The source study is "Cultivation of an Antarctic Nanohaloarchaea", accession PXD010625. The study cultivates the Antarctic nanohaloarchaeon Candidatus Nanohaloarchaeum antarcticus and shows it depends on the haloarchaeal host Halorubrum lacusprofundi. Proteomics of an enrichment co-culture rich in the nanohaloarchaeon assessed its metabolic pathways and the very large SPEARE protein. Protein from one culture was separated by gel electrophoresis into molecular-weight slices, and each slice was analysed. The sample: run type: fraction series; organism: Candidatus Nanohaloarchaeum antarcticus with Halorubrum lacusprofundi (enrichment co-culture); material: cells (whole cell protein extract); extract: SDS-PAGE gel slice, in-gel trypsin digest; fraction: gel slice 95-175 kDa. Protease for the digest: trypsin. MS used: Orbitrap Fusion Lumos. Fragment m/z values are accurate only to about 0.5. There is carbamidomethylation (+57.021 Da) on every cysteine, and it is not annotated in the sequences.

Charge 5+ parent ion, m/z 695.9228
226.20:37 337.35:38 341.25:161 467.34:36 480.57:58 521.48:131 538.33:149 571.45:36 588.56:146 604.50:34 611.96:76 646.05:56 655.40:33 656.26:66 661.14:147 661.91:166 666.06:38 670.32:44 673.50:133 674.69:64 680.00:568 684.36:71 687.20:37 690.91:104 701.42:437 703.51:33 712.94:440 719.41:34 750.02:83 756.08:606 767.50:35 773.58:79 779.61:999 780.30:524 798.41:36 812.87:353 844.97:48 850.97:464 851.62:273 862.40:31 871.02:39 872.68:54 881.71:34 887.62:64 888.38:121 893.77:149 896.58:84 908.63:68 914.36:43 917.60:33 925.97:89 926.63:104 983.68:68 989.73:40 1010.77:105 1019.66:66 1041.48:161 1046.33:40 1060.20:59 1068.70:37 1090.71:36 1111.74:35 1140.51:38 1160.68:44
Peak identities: 588.56 = y10^2, 703.51 = y12^2 +DD, 881.71 = y15^2 +AER, 680.00 = y18^3 +GFA, 1068.70 = y19^2 +V, 712.94 = y19^3, 756.08 = y20^3 +E, 779.61 = y21^3 +A, 812.87 = y22^3 +V, 850.97 = y23^3 +D, 925.97 = y25^3 +PQ, 467.34 = b4, 538.33 = b5 +A, 701.42 = b6 +Y, 798.41 = b7 +P, 926.63 = b8 +Q, 1041.48 = b9 +D, 521.48 = b9^2, 1140.51 = b10 +V, 684.36 = b6-17, 661.91 = b12-18^2, 893.77 = b17^2 or y24^3
Match: NTHNAYPQDVAEVGFAAERDDSENTNVAERR (99%)
Modifications: none | Molecular formula: C143H219N47O55 | Error: -0.2 ppm | Intensity explained: 62% | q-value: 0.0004 | Precursor neutral mass: 3474.578 Da